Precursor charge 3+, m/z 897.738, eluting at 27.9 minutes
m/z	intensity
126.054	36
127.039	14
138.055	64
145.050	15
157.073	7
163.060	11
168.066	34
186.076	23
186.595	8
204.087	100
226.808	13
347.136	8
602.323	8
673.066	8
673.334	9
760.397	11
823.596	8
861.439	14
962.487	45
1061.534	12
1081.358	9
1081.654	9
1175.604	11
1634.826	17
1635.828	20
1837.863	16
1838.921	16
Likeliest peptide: MSQLN(+1054.37)VTTGTQGEIR via the M+2 peak (0.90)
Mods: an N-glycan of composition HexNAc2Hex4 on N5
Calculated mass: 2688.1794 Da
Intensity explained: 69%
Backbone bonds with an ion: 6 of 14
Organism: Olea europaea
Neutral mass: 2690.192 Da (M+2 peak)
Peak identities:
mz,ion
138.055,HexNAc fragment oxonium
168.066,HexNAc-2H2O oxonium
186.076,HexNAc-H2O oxonium
204.087,HexNAc oxonium
347.136,b3
602.323,y5
673.334,b6
760.397,y7
861.439,y8
962.487,y9
1175.604,y11
1634.826,Y0
1635.828,Y0 M+1
1837.863,Y1

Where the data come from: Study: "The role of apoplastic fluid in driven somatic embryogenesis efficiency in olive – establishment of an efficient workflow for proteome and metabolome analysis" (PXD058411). Species sampled: Olea europaea subsp. europaea. Experimental condition: strain: cultivar Galega vulgar, embryogenic line; material: conditioned culture medium (secretome). Digestion protease: trypsin. The instrument used was Orbitrap Exploris 240.